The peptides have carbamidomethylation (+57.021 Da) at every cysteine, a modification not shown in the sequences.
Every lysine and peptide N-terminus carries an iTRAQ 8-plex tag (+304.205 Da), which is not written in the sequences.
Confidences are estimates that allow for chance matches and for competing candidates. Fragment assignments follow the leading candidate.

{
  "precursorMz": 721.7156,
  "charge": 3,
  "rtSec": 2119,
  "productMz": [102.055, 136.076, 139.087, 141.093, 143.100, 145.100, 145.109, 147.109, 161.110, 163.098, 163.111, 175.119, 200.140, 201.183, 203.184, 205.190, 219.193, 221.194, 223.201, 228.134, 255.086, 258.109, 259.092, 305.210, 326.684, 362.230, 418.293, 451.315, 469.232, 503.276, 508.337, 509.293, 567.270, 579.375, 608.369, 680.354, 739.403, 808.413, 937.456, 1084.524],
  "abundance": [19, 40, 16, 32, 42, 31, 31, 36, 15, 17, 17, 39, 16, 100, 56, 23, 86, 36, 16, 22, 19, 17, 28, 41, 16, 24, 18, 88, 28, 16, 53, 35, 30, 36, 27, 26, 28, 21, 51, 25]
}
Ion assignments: 451.315 (y1 +K) | 508.337 (y2 +G) | 579.375 (y3 +A) | 739.403 (y4 +C) | 567.270 (b2 +M(ox)D) | 680.354 (b3 +I) | 808.413 (b4 +Q) | 937.456 (b5 +E) | 1084.524 (b6 +F) | 503.276 (b2-CH4SO) | 102.055 (E immonium) | 305.210 (intact tag)
Leading candidate: M(ox)DIQEFINLCAGK (prob. 99%)
Precursor error: -3.5 ppm
Share of listed intensity explained: 33%
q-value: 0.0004
Species: Microcystis aeruginosa
Stretches of unproven order: M1-D2, I7-L9

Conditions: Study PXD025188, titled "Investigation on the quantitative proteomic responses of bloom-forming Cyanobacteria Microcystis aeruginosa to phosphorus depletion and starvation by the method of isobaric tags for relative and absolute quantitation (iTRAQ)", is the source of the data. Organism of origin: Microcystis aeruginosa. Sample conditions: strain: FACHB-905; material: cells; medium: BG-11 with varied phosphorus; time: 7 days; mixed conditions: phosphorus 5.4 mg/L (2 replicates), 0.054 mg/L (3 replicates), 0 mg/L (3 replicates); fraction: SCX fraction 5. The proteins had been digested by trypsin. Measured on Q Exactive HF (HCD).